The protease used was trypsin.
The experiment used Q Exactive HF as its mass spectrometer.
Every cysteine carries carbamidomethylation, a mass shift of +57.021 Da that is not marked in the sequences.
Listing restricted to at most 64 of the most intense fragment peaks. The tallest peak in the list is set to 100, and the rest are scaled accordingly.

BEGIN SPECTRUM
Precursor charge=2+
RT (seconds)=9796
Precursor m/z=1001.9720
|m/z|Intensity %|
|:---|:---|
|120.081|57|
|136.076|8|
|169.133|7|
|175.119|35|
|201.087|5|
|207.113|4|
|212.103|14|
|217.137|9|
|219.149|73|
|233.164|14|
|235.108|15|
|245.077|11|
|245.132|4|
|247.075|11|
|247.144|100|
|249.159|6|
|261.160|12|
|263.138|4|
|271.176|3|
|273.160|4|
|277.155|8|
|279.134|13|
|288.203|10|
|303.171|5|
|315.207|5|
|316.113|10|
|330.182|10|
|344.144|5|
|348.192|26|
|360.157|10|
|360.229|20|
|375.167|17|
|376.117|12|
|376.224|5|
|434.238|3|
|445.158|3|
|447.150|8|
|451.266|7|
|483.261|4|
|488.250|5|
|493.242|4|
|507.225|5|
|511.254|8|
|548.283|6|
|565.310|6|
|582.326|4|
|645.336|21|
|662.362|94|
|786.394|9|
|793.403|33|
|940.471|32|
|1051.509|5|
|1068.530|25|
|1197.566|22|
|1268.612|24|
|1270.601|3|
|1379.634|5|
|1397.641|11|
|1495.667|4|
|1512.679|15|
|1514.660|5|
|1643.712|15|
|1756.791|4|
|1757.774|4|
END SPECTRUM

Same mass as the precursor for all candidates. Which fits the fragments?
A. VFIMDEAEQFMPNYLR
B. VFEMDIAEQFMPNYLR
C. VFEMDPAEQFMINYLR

Option A.

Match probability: 99%
Assigned peaks:
| m/z | ion |
|---|---|
| 120.081 | Imm-F |
| 136.076 | Imm-Y |
| 175.119 | y1 |
| 201.087 | EA internal |
| 212.103 | PN internal |
| 217.137 | IM-CO internal |
| 219.149 | a2 |
| 233.164 | FI-CO internal |
| 245.077 | DE internal |
| 245.132 | IM internal |
| 247.075 | MD internal |
| 247.144 | b2 |
| 249.159 | YL-CO internal |
| 261.160 | FI internal |
| 271.176 | y2-NH3 |
| 277.155 | YL internal |
| 288.203 | y2 |
| 316.113 | DEA internal |
| 360.157 | IMD internal |
| 360.229 | b3 |
| 375.167 | PNY internal |
| 376.117 | MDE internal |
| 434.238 | y3-NH3 |
| 445.158 | DEAE internal |
| 451.266 | y3 |
| 488.250 | PNYL internal |
| 507.225 | FIMD internal |
| 548.283 | y4-NH3 |
| 565.310 | y4 |
| 645.336 | y5-NH3 |
| 662.362 | y5 |
| 793.403 | y6 |
| 940.471 | y7 |
| 1051.509 | y8-NH3 |
| 1068.530 | y8 |
| 1197.566 | y9 |
| 1268.612 | y10 |
| 1379.634 | y11-H2O |
| 1397.641 | y11 |
| 1512.679 | y12 |
| 1643.712 | y13 |
| 1756.791 | y14 |